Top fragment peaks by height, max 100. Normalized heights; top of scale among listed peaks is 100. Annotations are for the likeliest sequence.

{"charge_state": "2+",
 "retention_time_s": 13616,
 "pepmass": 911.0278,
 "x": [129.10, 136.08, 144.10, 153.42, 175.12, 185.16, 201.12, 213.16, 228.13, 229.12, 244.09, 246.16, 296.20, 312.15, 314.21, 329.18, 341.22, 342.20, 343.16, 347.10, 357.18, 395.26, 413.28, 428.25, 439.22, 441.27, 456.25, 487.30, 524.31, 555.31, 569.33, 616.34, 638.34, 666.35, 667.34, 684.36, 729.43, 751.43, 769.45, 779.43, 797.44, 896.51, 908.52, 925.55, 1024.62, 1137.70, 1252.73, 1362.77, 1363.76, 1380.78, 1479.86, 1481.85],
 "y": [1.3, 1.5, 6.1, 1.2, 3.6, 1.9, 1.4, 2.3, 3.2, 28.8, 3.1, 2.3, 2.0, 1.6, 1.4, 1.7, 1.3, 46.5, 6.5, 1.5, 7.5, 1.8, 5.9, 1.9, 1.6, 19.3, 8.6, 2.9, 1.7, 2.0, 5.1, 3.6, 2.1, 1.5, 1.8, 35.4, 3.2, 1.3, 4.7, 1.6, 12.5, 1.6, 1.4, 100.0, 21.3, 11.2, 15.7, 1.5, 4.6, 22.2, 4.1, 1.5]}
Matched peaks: 175.12 = y1; 185.16 = internal LV-CO; 201.12 = a2; 213.16 = internal LV; 228.13 = internal VQ; 229.12 = b2; 244.09 = internal QD; 246.16 = y2; 314.21 = a3; 341.22 = internal LVQ; 342.20 = b3; 343.16 = internal VQD; 357.18 = internal QDL; 413.28 = a4; 441.27 = b4; 456.25 = internal N[Deamidated]LVQ; 569.33 = b5; 666.35 = b6-H2O; 667.34 = b6-NH3; 684.36 = b6; 769.45 = a7; 779.43 = b7-H2O; 797.44 = b7; 896.51 = b8; 908.52 = y8-NH3; 925.55 = y8; 1024.62 = y9; 1137.70 = y10; 1252.73 = y11; 1362.77 = y12-H2O; 1363.76 = y12-NH3; 1380.78 = y12; 1479.86 = y13
Matches:
1. IN[Deamidated]LVQDLVPILEQVAR (high)
Modifications: deamidation on N2; Chemical formula: C82H141N21O25; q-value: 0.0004; Neutral mass: 1820.041 Da; Order not shown by the fragments: I1-N2, P9-V14

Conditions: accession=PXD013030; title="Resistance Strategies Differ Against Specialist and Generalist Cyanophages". Proteins were cut into peptides with trypsin. Fragment spectra were generated by HCD and measured on Q Exactive.